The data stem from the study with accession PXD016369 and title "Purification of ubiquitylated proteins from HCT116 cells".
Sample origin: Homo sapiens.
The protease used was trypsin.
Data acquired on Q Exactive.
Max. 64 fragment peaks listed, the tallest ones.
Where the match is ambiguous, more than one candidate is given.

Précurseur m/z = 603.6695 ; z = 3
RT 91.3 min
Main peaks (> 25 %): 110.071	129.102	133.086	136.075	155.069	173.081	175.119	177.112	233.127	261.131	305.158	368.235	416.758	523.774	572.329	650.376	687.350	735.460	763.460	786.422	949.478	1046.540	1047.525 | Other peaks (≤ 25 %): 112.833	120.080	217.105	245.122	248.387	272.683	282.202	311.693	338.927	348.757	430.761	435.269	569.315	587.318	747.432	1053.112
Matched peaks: 175.119: y1 +R; 435.269: y3 +FL; 572.329: y4 +H; 687.350: y5 +D; 786.422: y6 +V; 949.478: y7 +Y; 1046.540: y8 +P; 523.774: y8 2+; 650.376: b5; 763.460: b6 +L; 430.761: b7 2+ +P; 735.460: a6; 110.071: immonium H; 120.080: immonium F; 136.075: immonium Y
Candidate: KRFFALPYVDHFLR
Conf.: very high, 99%
Mods: none; Chemical formula: C89H129N23O18; Theoretical neutral mass: 1807.9886 Da; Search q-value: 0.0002; Observed mass: 1807.987 Da